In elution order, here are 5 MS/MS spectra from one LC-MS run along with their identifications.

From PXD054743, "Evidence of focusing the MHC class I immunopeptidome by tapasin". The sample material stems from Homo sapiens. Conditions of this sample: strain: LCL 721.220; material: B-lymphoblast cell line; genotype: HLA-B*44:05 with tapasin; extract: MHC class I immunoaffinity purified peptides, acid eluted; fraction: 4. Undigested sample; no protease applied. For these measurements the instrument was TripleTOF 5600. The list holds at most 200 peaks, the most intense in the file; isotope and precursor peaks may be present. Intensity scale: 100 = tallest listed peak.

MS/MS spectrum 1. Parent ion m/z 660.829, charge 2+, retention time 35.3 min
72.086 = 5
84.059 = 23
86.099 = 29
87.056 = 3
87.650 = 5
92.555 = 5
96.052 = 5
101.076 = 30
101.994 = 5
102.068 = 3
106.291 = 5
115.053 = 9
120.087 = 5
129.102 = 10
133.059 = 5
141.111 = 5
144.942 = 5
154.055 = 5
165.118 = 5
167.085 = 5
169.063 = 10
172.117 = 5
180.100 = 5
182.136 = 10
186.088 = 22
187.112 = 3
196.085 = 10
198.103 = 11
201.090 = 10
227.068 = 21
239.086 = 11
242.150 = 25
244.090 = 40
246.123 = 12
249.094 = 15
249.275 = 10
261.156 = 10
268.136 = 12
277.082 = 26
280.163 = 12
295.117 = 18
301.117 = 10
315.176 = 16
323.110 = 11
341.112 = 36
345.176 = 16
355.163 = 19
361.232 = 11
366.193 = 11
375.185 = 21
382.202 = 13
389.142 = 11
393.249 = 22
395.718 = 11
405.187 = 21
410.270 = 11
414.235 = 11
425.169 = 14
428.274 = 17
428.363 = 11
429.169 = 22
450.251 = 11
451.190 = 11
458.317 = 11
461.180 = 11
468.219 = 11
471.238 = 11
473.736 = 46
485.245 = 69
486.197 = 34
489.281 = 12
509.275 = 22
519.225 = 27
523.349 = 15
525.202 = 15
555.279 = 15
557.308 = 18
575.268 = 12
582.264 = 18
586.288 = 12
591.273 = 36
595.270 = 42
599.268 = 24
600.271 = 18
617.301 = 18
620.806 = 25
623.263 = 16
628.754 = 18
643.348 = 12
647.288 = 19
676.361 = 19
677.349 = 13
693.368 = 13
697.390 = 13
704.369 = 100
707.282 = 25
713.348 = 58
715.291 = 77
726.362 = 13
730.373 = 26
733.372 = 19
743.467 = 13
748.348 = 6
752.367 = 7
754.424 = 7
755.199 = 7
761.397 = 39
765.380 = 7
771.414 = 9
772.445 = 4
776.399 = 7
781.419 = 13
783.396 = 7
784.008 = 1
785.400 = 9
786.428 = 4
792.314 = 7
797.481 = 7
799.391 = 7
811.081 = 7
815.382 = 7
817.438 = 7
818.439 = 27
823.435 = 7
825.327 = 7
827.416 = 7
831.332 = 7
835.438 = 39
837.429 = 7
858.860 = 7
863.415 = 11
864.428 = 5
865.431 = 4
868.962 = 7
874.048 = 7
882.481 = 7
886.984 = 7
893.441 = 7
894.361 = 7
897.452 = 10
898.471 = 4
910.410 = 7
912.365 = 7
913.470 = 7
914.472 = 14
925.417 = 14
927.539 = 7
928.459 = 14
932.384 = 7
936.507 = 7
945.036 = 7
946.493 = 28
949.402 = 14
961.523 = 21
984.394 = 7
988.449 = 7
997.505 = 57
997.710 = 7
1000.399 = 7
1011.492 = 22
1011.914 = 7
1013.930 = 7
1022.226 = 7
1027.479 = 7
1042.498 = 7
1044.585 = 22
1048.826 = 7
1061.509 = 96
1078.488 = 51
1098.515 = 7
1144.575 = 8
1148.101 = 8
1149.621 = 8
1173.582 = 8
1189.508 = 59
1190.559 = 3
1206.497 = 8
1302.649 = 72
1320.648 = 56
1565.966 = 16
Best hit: M[Oxidation]EKSVLGGQDQL (almost certain)
Fragment ions: 704.369 [b6], 1061.509 [b10], 485.245 [y4-H2O], 713.348 [y7-NH3], 1320.648 [precursor], 473.736 [b9^2+], 595.270 [b11^2+], 761.397 [b7], 591.273 [b5], 86.099 [immonium L/I], 277.082 [b2], 730.373 [y7], 242.150 [y2-H2O], 599.268 [y6-H2O], 1044.585 [y10], 375.185 [y3], 405.187 [b3], 600.271 [y6-H2O 13C], 617.301 [y6], 345.176 [internal EKS], 249.094 [a2], 928.459 [b9-H2O], 697.390 [b7-CH4SO], 301.117 [internal GQD], 898.471 [y9-H2O]

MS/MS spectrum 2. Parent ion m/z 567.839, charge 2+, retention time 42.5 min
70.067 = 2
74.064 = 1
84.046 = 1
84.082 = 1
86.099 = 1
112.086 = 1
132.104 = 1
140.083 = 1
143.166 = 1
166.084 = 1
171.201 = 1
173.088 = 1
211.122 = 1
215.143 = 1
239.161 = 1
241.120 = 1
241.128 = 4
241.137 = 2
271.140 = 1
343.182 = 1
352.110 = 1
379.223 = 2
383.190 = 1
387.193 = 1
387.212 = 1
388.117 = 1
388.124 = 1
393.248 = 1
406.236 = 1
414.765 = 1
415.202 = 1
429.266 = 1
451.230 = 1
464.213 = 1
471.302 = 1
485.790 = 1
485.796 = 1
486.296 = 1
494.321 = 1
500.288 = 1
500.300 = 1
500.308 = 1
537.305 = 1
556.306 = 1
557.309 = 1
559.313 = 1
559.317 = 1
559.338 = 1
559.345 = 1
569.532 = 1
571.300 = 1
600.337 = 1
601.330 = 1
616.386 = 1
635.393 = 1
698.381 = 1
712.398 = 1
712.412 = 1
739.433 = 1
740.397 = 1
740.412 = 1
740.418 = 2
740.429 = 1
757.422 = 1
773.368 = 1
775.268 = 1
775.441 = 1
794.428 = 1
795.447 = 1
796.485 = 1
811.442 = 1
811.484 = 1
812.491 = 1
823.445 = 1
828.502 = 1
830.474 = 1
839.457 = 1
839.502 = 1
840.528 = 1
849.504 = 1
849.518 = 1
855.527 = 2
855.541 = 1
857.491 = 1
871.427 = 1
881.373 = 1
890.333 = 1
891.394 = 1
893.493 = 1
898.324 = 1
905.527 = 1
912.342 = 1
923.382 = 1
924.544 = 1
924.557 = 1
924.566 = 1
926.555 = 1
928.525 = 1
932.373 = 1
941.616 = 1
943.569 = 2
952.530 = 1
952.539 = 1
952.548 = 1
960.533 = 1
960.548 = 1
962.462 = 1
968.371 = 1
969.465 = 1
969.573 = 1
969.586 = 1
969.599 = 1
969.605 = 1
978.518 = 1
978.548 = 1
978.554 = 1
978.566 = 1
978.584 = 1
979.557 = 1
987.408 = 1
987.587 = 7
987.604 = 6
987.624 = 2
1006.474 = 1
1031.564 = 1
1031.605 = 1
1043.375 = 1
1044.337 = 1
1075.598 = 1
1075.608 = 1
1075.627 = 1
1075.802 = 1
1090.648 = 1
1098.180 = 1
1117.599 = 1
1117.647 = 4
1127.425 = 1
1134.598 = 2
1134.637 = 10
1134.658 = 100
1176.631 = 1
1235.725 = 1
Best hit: RETLTRVLF (highly likely)
Fragment ions: 1134.658 [precursor], 379.223 [b6^2+], 757.422 [b6], 500.288 [b4], 839.457 [b7-NH3], 86.099 [immonium L/I], 740.412 [b6-NH3], 601.330 [b5], 112.086 [immonium R-NH3], 969.586 [b8], 960.548 [y8-H2O], 739.433 [b6-H2O], 849.518 [y7], 166.084 [y1], 387.193 [b3], 635.393 [y5], 559.317 [precursor-NH3^2+], 978.566 [y8], 952.548 [b8-NH3]

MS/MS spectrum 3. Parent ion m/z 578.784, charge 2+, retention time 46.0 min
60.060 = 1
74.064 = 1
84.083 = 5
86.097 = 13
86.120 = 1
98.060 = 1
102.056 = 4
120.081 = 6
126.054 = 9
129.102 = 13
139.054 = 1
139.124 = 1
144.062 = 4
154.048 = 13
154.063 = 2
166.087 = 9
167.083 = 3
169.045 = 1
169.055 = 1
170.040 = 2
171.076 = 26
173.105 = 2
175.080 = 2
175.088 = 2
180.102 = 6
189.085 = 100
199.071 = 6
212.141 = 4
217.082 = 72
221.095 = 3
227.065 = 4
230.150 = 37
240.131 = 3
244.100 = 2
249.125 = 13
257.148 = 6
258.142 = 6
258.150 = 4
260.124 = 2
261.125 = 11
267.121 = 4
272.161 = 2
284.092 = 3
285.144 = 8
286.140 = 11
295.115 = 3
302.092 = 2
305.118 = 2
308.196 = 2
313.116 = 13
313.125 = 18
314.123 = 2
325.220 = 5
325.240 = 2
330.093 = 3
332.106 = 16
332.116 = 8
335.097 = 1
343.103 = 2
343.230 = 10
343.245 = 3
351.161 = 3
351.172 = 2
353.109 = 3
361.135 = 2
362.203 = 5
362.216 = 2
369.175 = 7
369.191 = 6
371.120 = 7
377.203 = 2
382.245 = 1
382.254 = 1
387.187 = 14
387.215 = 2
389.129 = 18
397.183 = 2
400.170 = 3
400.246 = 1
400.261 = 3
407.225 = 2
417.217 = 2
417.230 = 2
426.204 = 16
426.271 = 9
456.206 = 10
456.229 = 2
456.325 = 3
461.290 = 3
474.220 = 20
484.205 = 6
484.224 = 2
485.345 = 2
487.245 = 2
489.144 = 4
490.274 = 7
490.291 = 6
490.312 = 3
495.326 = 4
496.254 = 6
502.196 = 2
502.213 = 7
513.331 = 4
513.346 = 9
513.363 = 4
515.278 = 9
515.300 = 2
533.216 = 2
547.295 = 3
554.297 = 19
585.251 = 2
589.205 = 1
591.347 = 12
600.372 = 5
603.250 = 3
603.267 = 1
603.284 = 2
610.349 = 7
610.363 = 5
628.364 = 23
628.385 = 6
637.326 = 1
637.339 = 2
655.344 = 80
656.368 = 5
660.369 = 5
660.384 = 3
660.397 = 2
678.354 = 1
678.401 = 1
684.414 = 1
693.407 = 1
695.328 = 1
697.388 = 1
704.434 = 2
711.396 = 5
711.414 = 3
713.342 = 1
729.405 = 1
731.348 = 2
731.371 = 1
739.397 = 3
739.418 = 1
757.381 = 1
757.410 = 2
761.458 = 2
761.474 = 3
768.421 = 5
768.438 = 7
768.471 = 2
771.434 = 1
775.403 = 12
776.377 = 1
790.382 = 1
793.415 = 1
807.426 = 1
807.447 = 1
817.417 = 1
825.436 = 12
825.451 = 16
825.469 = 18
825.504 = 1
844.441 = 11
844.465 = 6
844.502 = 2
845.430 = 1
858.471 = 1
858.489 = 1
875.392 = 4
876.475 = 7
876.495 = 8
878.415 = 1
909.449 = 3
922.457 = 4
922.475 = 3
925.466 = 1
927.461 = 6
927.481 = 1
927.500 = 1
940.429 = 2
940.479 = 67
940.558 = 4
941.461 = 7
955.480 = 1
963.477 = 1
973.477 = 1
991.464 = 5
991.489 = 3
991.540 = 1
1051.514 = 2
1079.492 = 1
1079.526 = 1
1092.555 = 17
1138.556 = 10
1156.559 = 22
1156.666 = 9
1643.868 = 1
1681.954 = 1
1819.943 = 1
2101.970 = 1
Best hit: SEDGITKIM[Oxidation]F (almost certain)
Fragment ions: 189.085 [a2], 655.344 [y5], 217.082 [b2], 940.479 [y8], 230.150 [internal TK], 1156.559 [precursor], 474.220 [a5], 554.297 [y4], 313.125 [y2], 389.129 [b4], 426.204 [y3], 332.106 [b3], 825.451 [y7], 387.187 [internal DGIT], 86.097 [immonium L/I], 249.125 [y2-CH4SO], 591.347 [y5-CH4SO], 286.140 [internal DGI], 261.125 [internal IM[Oxidation]], 844.441 [b8], 343.230 [internal ITK], 166.087 [y1], 371.120 [b4-H2O], 502.213 [b5], 876.475 [y8-CH4SO], 768.438 [y6], 484.205 [b5-H2O], 199.071 [b2-H2O], 120.081 [immonium F], 325.220 [internal ITK-H2O], 991.464 [b9], 102.056 [immonium E], 922.475 [y8-H2O], 585.251 [b6-H2O], 731.348 [b7], 761.458 [y7-CH4SO], 637.339 [y5-H2O], 272.161 [internal GIT], 361.135 [a4], 704.434 [y6-CH4SO], 1051.514 [y9-H2O], 603.267 [b6], 973.477 [b9-H2O], 927.481 [b9-CH4SO], 807.447 [y7-H2O], 713.342 [b7-H2O], 963.477 [a9]

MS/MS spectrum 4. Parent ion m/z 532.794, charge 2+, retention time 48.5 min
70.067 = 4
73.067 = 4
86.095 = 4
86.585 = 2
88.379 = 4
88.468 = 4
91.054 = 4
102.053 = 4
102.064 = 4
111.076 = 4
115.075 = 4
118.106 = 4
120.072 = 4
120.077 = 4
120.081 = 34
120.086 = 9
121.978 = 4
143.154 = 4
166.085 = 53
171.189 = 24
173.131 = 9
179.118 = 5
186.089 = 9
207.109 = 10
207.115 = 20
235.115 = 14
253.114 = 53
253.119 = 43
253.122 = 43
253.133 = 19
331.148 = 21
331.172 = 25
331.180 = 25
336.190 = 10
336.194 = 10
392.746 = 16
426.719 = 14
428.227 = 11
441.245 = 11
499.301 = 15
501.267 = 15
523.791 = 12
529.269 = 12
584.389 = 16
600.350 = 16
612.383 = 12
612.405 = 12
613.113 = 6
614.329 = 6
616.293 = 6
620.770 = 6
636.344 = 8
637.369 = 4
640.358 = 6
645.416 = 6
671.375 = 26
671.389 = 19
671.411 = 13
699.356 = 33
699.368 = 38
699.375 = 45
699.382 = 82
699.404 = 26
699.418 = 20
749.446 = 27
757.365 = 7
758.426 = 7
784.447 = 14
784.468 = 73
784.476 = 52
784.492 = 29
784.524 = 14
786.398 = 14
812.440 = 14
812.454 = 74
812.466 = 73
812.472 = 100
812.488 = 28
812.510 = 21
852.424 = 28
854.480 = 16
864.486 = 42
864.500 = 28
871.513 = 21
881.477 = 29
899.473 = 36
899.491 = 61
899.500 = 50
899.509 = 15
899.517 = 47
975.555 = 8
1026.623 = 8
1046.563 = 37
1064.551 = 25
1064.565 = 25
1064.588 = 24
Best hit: AEARTGLLSF (almost certain)
Fragment ions: 812.466 [b8], 784.468 [a8], 899.491 [b9], 166.085 [y1], 699.375 [b7], 253.119 [y2], 120.081 [immonium F], 881.477 [b9-H2O], 864.500 [y8], 529.269 [b5], 523.791 [precursor-H2O^2+], 441.245 [b9-H2O^2+], 428.227 [b4], 86.095 [immonium L/I]

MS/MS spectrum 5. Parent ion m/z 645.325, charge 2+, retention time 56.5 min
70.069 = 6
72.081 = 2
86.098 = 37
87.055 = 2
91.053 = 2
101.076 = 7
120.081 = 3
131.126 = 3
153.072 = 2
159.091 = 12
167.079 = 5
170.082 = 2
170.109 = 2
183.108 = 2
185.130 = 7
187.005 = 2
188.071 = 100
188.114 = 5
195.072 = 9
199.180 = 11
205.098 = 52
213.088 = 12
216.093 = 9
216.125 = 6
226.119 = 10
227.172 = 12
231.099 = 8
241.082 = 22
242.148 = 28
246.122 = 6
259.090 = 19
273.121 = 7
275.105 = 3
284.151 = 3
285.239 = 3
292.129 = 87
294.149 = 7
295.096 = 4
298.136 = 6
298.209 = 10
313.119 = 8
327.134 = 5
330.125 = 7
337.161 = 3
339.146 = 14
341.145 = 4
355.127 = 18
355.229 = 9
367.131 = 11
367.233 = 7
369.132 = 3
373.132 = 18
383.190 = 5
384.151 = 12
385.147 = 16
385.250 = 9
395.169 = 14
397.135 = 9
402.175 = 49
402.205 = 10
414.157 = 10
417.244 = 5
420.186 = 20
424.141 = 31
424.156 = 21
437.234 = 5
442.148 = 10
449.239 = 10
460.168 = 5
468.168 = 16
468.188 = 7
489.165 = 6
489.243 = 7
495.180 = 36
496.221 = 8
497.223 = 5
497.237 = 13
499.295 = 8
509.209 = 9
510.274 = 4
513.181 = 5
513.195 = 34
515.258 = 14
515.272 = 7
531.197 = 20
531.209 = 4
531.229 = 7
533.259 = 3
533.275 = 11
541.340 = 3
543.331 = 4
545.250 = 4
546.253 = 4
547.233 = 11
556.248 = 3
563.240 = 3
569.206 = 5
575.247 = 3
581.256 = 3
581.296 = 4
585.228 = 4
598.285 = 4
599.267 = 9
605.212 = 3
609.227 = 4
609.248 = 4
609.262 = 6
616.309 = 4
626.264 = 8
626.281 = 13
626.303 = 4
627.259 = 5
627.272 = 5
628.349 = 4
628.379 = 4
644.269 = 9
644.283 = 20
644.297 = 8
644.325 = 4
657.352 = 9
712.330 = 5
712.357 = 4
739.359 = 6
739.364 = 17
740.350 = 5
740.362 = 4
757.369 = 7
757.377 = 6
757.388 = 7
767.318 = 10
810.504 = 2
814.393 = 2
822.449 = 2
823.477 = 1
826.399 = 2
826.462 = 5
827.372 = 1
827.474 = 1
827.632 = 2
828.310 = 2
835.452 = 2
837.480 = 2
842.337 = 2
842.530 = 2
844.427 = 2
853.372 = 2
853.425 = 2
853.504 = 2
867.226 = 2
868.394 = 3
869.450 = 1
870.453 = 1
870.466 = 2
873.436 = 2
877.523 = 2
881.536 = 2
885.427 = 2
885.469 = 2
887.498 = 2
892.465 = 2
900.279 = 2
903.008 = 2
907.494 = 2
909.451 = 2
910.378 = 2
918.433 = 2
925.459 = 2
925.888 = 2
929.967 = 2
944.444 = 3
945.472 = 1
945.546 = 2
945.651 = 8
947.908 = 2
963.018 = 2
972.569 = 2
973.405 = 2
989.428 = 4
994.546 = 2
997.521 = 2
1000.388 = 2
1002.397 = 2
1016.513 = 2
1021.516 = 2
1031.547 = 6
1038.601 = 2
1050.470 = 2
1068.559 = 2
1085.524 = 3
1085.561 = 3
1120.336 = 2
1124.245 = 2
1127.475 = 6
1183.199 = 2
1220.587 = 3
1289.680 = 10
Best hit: EENSAIIIQSW (almost certain)
Fragment ions: 292.129 [y2], 205.098 [y1], 402.175 [y3-H2O], 86.098 [immonium L/I], 513.195 [b5-H2O], 241.082 [b2-H2O], 420.186 [y3], 259.090 [b2], 355.127 [b3-H2O], 373.132 [b3], 739.364 [b7-H2O], 515.258 [y4-H2O], 626.281 [b6-H2O], 159.091 [immonium W], 533.275 [y4], 298.209 [internal AII], 442.148 [b4-H2O], 231.099 [a2], 757.369 [b7], 273.121 [internal NSA], 1031.547 [y9], 460.168 [b4], 627.259 [b6-NH3], 740.350 [b7-NH3], 531.209 [b5], 628.349 [y5-H2O], 740.362 [b7-H2O 13C], 1085.561 [b10], 87.055 [immonium N], 870.466 [b8], 853.425 [b8-NH3]